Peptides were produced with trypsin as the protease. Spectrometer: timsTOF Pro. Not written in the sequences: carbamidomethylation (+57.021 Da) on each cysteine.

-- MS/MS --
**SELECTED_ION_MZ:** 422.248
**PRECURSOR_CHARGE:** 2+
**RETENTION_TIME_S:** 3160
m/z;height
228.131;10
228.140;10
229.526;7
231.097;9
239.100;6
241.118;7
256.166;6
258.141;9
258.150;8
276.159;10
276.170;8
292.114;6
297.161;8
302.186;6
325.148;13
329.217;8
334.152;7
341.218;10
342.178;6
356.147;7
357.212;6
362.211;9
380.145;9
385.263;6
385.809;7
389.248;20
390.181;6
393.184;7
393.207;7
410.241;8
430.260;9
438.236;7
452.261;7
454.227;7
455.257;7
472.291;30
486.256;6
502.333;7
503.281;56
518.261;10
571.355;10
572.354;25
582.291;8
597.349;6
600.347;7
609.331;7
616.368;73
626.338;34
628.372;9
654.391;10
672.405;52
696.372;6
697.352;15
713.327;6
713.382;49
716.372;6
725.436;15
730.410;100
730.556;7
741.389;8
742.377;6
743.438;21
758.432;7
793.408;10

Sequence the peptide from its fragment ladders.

For precursor m/z 422.248 and charge 2+: neutral mass 842.481 Da.

Here is the y series, read from the C-terminus and starting from water plus a proton (19.018):
y2 276.159: +257.141 = possibly E + K, or R + T
y4 503.281: +227.122 = possibly A + R, or L/I + N, or Q + V
y5 616.368: +113.087 = L/I
y6 730.410: +114.042 = N
Interval from the last y ion to the full peptide (MH+): 113.08 = L/I

b series, read from the N-terminus, starting from a proton (1.007):
b2 228.131: +227.124 = possibly A + R, or L/I + N, or Q + V
b3 341.218: +113.087 = L/I
b4 455.257: +114.039 = N
From the last b ion to the whole peptide (MH+, less water): 370.22 = residues not identified by this step

b 455.257 plus y 276.159 differs from the neutral mass plus two protons by 113.08 = L/I

From these steps alone: LNLNL[257.141]. Mass does not tell L from I, so L stands for either.

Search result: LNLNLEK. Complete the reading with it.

257.141 Da is EK, whose residues add up to 257.138.
Peptide mass: 842.486 Da (calculated).

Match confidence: 98%
Fragment assignments:
- 228.131: b2
- 258.141: y2-H2O
- 276.159: y2
- 341.218: b3
- 342.178: NLN internal
- 438.236: b4-NH3
- 455.257: b4
- 486.256: y4-NH3
- 503.281: y4
- 616.368: y5
- 713.382: y6-NH3
- 730.410: y6